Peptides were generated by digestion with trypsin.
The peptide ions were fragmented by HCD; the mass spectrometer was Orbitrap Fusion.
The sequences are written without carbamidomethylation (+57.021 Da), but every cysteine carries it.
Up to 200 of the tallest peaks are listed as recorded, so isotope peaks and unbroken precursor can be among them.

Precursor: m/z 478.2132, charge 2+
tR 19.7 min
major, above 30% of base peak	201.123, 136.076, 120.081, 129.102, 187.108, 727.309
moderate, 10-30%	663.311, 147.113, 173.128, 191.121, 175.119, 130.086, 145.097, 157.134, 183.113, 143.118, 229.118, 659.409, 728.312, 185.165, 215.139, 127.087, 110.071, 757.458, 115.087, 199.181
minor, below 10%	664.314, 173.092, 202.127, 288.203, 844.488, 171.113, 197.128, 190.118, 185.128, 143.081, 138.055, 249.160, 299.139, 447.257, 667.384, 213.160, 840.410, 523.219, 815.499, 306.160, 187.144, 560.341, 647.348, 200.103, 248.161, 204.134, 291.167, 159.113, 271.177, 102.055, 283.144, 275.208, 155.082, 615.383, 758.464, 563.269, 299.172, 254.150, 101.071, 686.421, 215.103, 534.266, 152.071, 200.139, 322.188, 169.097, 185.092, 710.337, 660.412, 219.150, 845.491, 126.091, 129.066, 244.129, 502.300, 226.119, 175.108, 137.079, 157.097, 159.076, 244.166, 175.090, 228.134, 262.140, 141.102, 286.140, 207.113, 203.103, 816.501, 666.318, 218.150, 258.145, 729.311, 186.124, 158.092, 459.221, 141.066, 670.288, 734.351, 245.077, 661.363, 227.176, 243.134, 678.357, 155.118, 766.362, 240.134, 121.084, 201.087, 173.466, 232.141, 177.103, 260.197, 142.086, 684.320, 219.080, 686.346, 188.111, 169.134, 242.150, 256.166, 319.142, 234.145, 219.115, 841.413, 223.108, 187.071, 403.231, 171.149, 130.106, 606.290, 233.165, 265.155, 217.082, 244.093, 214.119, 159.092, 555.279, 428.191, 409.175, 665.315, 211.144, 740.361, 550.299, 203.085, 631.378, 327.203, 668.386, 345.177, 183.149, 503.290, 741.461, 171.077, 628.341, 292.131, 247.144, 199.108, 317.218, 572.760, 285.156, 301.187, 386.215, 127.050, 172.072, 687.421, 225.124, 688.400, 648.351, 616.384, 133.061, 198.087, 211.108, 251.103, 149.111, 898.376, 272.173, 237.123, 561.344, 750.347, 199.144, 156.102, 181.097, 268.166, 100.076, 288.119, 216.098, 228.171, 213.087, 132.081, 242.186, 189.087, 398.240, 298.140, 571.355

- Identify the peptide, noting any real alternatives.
  DLGFNM[Oxidation]DK, very high

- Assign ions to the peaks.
  120.081: F immonium
121.084: F immonium 13C
129.102: y(1)-H2O
130.086: y(1)-NH3
130.106: y(1)-H2O 13C
147.113: y(1)
201.123: a(2)
202.127: a(2) 13C
211.108: b(2)-H2O
229.118: b(2)
244.129: y(2)-H2O
258.145: a(3)
262.140: y(2)
286.140: b(3)
319.142: internal GFN
345.177: y(3)-CH4SO
409.175: y(3)
459.221: y(4)-CH4SO
523.219: y(4)
606.290: y(5)-CH4SO
663.311: y(6)-CH4SO
664.314: y(6)-CH4SO 13C
665.315: y(6)-CH4SO 13C2
670.288: y(5)
727.309: y(6)
728.312: y(6) 13C
729.311: y(6) 13C2

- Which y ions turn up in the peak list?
  y1, y2, y3, y4, y5 and y6.